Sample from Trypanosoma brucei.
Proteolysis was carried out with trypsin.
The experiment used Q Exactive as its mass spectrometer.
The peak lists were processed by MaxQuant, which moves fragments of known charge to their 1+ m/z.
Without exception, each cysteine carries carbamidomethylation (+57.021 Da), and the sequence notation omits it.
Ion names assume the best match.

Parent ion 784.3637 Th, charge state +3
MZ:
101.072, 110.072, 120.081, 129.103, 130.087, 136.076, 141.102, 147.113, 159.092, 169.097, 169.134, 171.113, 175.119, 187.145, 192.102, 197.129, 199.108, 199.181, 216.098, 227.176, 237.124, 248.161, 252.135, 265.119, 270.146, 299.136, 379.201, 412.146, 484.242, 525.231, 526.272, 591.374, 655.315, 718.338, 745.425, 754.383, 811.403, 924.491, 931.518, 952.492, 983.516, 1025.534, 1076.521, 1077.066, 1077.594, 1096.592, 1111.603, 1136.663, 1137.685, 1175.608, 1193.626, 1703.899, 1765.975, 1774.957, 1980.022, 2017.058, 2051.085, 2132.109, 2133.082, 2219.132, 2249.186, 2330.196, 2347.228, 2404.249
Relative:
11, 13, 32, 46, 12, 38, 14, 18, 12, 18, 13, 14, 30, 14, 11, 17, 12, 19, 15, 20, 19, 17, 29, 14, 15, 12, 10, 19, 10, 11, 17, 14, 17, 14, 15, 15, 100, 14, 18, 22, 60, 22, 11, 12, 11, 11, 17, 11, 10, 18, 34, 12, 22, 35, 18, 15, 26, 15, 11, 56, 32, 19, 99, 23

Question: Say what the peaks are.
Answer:
y1+ +K	147.113
y2+ +T	248.161
y3+ +M	379.201
y4+ +F	526.272
y5+ +E	655.315
y6+ +V	754.383
y7+ +G	811.403
y8+ +I	924.491
y9+ +T	1025.534
y11+ +PA	1193.626
b2+ +YT	265.119
y1-H2O+	129.103
y1-NH3+	130.087
y11-H2O+	1175.608
a2+	237.124
int(TPA-H2O)	252.135
int(TPA)	270.146
immonium Q	101.072
immonium F	120.081
immonium Y	136.076

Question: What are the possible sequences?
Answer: YTADEFSQDTPATIGVEFMTK 99%

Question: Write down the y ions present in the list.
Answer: y1, y2, y3, y4, y5, y6, y7, y8, y9 and y11.